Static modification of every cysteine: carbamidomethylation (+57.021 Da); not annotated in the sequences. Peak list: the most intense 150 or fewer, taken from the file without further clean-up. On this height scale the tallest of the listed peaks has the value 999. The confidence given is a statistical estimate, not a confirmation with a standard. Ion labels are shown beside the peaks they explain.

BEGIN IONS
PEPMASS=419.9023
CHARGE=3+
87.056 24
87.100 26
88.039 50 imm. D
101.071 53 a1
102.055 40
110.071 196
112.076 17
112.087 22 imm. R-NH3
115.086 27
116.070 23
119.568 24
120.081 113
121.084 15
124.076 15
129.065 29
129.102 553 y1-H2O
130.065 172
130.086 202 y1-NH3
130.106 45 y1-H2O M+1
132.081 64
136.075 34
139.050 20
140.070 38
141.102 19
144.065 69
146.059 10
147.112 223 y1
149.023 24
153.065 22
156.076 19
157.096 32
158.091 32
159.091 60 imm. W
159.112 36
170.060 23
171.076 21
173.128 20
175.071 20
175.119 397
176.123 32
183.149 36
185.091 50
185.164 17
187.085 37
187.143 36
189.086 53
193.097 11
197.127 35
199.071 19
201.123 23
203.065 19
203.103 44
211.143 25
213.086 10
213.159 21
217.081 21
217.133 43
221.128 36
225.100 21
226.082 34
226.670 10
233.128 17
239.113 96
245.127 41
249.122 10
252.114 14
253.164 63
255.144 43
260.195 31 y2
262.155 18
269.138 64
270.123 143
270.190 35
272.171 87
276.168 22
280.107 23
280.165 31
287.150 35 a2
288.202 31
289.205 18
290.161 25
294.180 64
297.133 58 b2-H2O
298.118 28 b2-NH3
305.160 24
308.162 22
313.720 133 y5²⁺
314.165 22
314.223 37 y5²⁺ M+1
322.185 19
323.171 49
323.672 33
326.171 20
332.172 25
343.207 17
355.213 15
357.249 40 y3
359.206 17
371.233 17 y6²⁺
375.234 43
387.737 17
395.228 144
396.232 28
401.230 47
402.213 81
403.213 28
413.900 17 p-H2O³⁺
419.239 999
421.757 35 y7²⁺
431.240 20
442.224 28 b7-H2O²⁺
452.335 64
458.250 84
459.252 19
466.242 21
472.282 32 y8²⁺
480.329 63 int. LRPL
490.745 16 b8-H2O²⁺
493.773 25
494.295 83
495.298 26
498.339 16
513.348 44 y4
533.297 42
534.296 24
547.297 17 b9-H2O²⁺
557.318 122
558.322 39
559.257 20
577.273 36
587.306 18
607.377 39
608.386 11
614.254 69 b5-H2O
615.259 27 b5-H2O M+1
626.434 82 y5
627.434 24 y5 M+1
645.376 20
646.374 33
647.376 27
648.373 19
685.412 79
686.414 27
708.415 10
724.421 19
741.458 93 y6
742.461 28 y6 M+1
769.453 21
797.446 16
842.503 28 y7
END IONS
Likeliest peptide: QWTTDLRPLK (confidence 0.99)
Modified residues: none; Molecular formula: C57H92N16O16; Monoisotopic mass: 1256.6877 Da; Intensity explained: 28%; Bond coverage: 8 of 9; From protein: AAEL009735-PA (AaeL_AAEL009735, A0A1S4FND7); Residues: 184-193; Precursor neutral mass: 1256.685 Da

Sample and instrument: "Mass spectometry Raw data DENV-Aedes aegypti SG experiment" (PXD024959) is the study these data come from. Species listed for the study: Aedes aegypti and Dengue virus. Protease used: trypsin.